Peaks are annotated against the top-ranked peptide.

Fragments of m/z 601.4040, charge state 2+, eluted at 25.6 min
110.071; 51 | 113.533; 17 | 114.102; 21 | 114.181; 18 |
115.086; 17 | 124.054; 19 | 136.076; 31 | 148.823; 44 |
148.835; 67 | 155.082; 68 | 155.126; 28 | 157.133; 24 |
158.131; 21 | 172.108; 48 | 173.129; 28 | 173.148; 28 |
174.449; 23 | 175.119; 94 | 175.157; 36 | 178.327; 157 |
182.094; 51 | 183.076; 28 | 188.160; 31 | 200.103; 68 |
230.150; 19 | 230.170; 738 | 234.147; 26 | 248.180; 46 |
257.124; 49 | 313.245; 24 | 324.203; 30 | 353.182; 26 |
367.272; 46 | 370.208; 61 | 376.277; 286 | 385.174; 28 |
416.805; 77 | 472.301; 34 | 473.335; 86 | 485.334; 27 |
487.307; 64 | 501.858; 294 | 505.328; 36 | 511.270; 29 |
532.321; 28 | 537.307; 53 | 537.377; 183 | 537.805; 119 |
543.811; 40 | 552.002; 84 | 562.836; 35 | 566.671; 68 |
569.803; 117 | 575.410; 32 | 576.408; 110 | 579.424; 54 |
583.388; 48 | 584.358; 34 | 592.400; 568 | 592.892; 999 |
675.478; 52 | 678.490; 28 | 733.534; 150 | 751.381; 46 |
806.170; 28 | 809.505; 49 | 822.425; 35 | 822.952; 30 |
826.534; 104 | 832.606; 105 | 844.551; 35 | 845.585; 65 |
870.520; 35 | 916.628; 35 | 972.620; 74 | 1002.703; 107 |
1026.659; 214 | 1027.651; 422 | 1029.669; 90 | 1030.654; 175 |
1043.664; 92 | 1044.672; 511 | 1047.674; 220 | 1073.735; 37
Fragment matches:
172.108	a2+
182.094	b2-H2O+
183.076	b2-NH3+
200.103	b2+
230.170	intact tag
257.124	b3+
353.182	b4-NH3+
370.208	b4+
376.277	y1+
501.858	y5++
537.377	y6++
592.400	prec-H2O++
592.892	prec-NH3++
733.534	y2+
809.505	b6-NH3+
826.534	b6+
832.606	y3+
1002.703	y5+
1073.735	y6+
Match: QAGLVK(tmt)K(tmt) - 98%
Explained intensity: 47% | Bonds covered: 6 of 6 | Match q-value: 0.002

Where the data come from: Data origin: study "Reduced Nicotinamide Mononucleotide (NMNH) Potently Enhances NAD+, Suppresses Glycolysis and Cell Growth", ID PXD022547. Organism of origin: Homo sapiens. Conditions of this sample: material: cultured cells. Proteins were digested with trypsin. The peptide ions were fragmented by HCD; the mass spectrometer was Orbitrap Fusion Lumos.